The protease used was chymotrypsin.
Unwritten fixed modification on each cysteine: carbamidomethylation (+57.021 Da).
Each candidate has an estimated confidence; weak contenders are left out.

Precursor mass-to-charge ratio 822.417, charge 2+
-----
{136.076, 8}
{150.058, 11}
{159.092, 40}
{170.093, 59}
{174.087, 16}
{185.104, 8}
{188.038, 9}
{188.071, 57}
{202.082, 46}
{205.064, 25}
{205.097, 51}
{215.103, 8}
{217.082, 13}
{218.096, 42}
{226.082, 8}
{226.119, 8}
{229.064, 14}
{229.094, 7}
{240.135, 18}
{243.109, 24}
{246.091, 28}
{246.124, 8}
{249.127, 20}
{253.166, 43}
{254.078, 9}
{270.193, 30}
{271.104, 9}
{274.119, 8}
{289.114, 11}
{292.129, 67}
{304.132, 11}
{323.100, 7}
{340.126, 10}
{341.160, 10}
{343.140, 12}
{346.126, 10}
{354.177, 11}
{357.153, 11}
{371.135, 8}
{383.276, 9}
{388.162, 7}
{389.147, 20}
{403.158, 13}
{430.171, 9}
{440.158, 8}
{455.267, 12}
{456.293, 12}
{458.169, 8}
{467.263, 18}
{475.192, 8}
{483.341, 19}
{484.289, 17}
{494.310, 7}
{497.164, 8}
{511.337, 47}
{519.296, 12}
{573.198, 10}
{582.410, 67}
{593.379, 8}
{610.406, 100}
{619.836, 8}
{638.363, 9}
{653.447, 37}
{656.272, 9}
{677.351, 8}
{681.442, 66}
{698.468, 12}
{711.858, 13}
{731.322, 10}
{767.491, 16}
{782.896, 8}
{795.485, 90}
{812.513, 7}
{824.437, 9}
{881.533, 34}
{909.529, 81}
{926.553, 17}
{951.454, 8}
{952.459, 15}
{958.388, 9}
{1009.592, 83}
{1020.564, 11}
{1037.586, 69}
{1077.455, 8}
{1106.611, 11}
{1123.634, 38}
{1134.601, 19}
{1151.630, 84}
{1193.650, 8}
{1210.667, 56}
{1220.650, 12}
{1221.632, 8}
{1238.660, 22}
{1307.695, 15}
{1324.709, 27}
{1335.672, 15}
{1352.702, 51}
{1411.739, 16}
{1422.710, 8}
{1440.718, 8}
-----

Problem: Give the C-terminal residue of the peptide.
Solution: It is tryptophan (W).

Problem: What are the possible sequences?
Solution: IRIGAVANNQNSNSW
Match probability: 99%

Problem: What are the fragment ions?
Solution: 610.406 (b6), 795.485 (b8), 1151.630 (b11), 1009.592 (a10), 909.529 (b9), 1037.586 (b10), 292.129 (y2), 582.410 (a6), 681.442 (b7), 1210.667 (a12), 1352.702 (b13), 205.097 (y1), 511.337 (b5), 202.082 (internal NS), 253.166 (b2-NH3), 159.092 (imm(W)), 1123.634 (a11), 653.447 (a7), 881.533 (a9), 270.193 (b2), 1324.709 (a13), 243.109 (internal NQ), 1238.660 (b12), 389.147 (y3-NH3), 483.341 (a5), 1134.601 (b11-NH3), 767.491 (a8), 174.087 (internal NS-CO), 1335.672 (b13-NH3), 403.158 (internal NSNS), 711.858 (b14-NH3^2), 519.296 (b10^2), 1220.650 (b12-H2O), 455.267 (b9^2), 357.153 (internal NNQ), 289.114 (internal SNS), 1020.564 (b10-NH3), 271.104 (internal SNS-H2O), 383.276 (b3), 1221.632 (b12-NH3), 274.119 (y2-H2O), 593.379 (b6-NH3), 1422.710 (b14-NH3), 619.836 (b12^2), 475.192 (y4-H2O), 388.162 (y3-H2O), 494.310 (b5-NH3), 229.094 (internal NN)

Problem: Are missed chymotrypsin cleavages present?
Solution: No missed sites.

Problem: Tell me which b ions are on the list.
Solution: b2, b3, b5, b6, b7, b8, b9, b10, b11, b12 and b13.